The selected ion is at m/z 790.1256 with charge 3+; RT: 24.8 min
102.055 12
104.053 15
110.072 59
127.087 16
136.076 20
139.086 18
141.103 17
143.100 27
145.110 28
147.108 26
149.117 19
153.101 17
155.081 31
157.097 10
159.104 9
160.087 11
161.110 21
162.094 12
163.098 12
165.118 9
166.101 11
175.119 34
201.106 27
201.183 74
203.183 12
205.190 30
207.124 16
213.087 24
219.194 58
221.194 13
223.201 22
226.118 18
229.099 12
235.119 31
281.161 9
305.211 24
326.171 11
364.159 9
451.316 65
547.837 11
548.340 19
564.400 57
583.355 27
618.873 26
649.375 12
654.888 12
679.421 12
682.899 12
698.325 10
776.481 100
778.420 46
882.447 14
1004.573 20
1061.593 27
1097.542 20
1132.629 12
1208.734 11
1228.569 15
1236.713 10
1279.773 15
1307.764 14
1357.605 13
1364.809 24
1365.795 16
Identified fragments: 451.316 y1 +K(itraq8), 564.400 y2 +L, 679.421 y3 +D, 776.481 y4 +P, 1004.573 y6 +PM, 1061.593 y7 +G, 1132.629 y8 +A, 548.340 b2 +(itraq8)-SR, 547.837 b8++, 583.355 b9++ +A, 1236.713 b10 +A, 618.873 b10++, 1307.764 b11 +A, 1364.809 b12 +G, 682.899 b12++, 1208.734 a10, 1279.773 a11, 226.118 int. AGP, 326.171 int. PDL, 104.053 imm(M), 305.211 tag ion
Sequence: (itraq8)-SRPPAPLAAAAGPMPDLK(itraq8) - 0.99
PTMs: an iTRAQ 8-plex tag on the N-terminus and an iTRAQ 8-plex tag on K18
Cleavages seen: 10 of 17
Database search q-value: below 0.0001
Neutral mass: 2367.355 Da
Order taken from the database: S1-R2, P3-A8, P13-M14

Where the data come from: This sample is of Acanthochromis polyacanthus origin. The peptides come from proteins digested with trypsin. The experiment used Q Exactive HF as its mass spectrometer.